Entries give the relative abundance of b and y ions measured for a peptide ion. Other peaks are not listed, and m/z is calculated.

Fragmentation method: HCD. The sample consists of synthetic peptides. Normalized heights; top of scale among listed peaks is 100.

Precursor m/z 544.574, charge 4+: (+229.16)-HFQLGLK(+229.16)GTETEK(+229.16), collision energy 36
184.1182,2 b1(2+)
257.6524,5 b2(2+)
303.6866,2 y3(2+)
321.6817,92 b3(2+)
367.2291,58 b1
376.2757,54 y1
378.2237,15 b4(2+)
406.7345,28 b5(2+)
428.2727,12 b7(3+)
447.2799,3 b8(3+)
480.9624,1 b9(3+)
505.3183,31 y2
514.2975,53 b2
523.9766,9 b10(3+)
606.3660,46 y3
625.8715,44 y7(2+)
641.9055,12 b7(2+)
642.3561,44 b3
670.4162,6 b8(2+)
682.4135,21 y8(2+)
710.9242,100 y9(2+)
720.9400,5 b9(2+)
735.4086,22 y4
755.4402,7 b4
767.4662,51 y10(2+)
785.4613,7 b10(2+)
812.4617,15 b5
831.4955,3 y11(2+)
836.4563,8 y5
893.4777,20 y6
925.5457,2 b6

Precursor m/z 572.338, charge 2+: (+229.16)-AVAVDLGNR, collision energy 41
175.1190,34 y1
289.1619,3 y2
301.2073,40 b1
346.1833,7 y3
400.2757,30 b2
459.2674,100 y4
471.3128,42 b3
570.3813,15 b4
574.2944,5 y5
673.3628,3 y6
685.4082,69 b5
744.3999,9 y7
798.4922,4 b6
843.4683,9 y8
855.5137,4 b7

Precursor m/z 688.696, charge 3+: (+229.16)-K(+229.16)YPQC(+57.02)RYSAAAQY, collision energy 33
182.0812,47 y1
294.2177,18 b1(2+)
310.1397,14 y2
375.7494,28 b2(2+)
381.1768,3 y3
424.2757,1 b3(2+)
488.3050,6 b4(2+)
568.3204,1 b5(2+)
587.4281,8 b1
646.3709,7 b6(2+)
750.4915,6 b2
771.4186,7 b8(2+)
806.9371,28 b9(2+)
842.4557,90 b10(2+)
877.9742,100 b11(2+)
942.0035,42 b12(2+)
1314.5896,7 y11
1477.6528,1 y12

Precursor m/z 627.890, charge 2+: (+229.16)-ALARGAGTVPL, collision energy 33
229.1547,100 y2
301.2073,5 b1
328.2231,2 y3
413.7585,1 b7(2+)
414.2914,2 b2
464.2823,14 b8(2+)
485.3285,1 b3
513.8165,47 b9(2+)
562.3429,11 b10(2+)
641.4296,1 b4
841.4890,1 y9
927.5573,4 b8
954.5731,3 y10
1026.6257,20 b9

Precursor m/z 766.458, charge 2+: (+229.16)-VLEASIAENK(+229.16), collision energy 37
329.2386,100 b1
376.2757,34 y1
442.3227,49 b2
490.3187,48 y2
571.3653,75 b3
602.3428,2 y9(2+)
619.3613,30 y3
642.4024,42 b4
690.3984,54 y4
729.4344,64 b5
803.4824,16 y5
842.5185,21 b6
890.5145,26 y6
913.5556,23 b7
961.5516,26 y7
1042.5981,16 b8
1090.5941,17 y8
1156.6411,5 b9
1203.6782,27 y9

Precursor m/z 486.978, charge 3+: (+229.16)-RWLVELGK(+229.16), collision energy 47
193.6393,33 b1(2+)
273.6943,1 y3(2+)
286.6790,20 b2(2+)
343.2210,21 b3(2+)
376.2757,22 y1
386.2713,42 b1
392.7552,11 b4(2+)
433.2972,100 y2
444.2918,2 y6(2+)
457.2765,31 b5(2+)
513.8185,2 b6(2+)
542.3292,2 b7(2+)
546.3813,37 y3
572.3506,9 b2
675.4238,21 y4
685.4347,13 b3
774.4922,6 y5
784.5031,6 b4
887.5764,2 y6
913.5457,12 b5
1083.6512,2 b7

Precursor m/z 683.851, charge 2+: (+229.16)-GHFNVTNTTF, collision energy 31
166.0863,13 y1
267.1339,30 y2
287.1917,3 b1
368.1816,3 y3
392.7188,85 b5(2+)
424.2506,43 b2
443.2426,44 b6(2+)
500.2641,51 b7(2+)
550.7880,25 b8(2+)
571.3190,43 b3
601.3118,3 b9(2+)
685.3619,100 b4
784.4304,92 b5
885.4780,48 b6
999.5209,43 b7
1100.5686,7 b8